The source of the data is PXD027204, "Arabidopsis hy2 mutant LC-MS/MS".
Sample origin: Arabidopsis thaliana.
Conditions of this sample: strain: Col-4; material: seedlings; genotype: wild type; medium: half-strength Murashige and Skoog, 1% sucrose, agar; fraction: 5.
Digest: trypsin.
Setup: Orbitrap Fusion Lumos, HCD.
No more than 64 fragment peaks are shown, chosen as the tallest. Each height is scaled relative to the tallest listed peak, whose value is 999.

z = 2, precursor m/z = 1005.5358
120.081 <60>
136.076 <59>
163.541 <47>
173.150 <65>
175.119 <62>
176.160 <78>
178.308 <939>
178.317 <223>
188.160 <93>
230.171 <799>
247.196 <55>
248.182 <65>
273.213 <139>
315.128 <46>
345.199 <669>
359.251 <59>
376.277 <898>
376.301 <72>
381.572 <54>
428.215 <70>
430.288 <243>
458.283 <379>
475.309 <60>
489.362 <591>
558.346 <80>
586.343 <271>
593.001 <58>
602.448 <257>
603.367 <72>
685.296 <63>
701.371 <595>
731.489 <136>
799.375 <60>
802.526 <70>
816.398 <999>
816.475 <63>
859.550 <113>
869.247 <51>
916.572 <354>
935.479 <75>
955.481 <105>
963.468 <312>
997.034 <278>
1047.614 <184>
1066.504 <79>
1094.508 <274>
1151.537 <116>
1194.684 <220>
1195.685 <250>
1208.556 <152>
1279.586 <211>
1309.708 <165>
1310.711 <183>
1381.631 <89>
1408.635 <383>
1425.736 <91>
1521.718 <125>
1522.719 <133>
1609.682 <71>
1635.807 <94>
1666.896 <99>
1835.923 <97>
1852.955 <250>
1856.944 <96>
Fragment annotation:
- imm(F), 120.08
- tag ion, 230.17
- b1, 345.20
- y1-NH3, 359.25
- y1, 376.28
- a2, 430.29
- b2, 458.28
- y2, 489.36
- a3, 558.35
- b3, 586.34
- y3, 602.45
- b4, 701.37
- y4, 731.49
- b5-NH3, 799.38
- y5, 802.53
- b5, 816.40
- y6, 859.55
- y7, 916.57
- a6, 935.48
- b6, 963.47
- precursor-NH3^2, 997.03
- y8, 1047.61
- b7, 1094.51
- b8, 1151.54
- y9, 1194.68
- y9 13C, 1195.69
- b9, 1208.56
- b10, 1279.59
- y10, 1309.71
- y10 13C, 1310.71
- b11, 1408.64
- b12, 1521.72
- b12 13C, 1522.72
Candidates:
1. [+229.1629]-DLQDDFMGGAEIIK[+229.1629] - high
Mods: a TMT 6/10/11-plex tag on the N-terminus and a TMT 6/10/11-plex tag on K14
Calculated monoisotopic mass: 2009.0545 Da
Protein: Elongation factor 2 (LOS1, Q9ASR1)
Location: 544-557